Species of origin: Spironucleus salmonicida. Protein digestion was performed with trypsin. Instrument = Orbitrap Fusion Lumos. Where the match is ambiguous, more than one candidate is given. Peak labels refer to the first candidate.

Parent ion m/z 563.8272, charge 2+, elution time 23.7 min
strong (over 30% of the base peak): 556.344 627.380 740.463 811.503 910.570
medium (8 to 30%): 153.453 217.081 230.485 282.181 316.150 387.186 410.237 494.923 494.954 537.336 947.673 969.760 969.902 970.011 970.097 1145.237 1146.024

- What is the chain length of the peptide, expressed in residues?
  Length: 11 residues.

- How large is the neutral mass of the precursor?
  Neutral mass = 2 × (m/z − 1.00728) = 1125.640 Da.

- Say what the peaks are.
  y5 556.344 | y6 +A 627.380 | y7 +I 740.463 | y8 +A 811.503 | y9 +V 910.570 | b2 +TD 217.081 | b3 +V 316.150 | b4 +A 387.186 | internal-IAP 282.181 | internal-PLAQ 410.237

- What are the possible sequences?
    TDVAIAPLAQK (0.99)

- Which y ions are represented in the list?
  y5, y6, y7, y8 and y9.

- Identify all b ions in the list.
  b2, b3 and b4.

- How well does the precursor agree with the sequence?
  A theoretical m/z of 563.8270 puts the error at +0.4 ppm.

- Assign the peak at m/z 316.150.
  Ion b3 is the peak at m/z 316.150: the first 3 residues (TDV), charge 1+.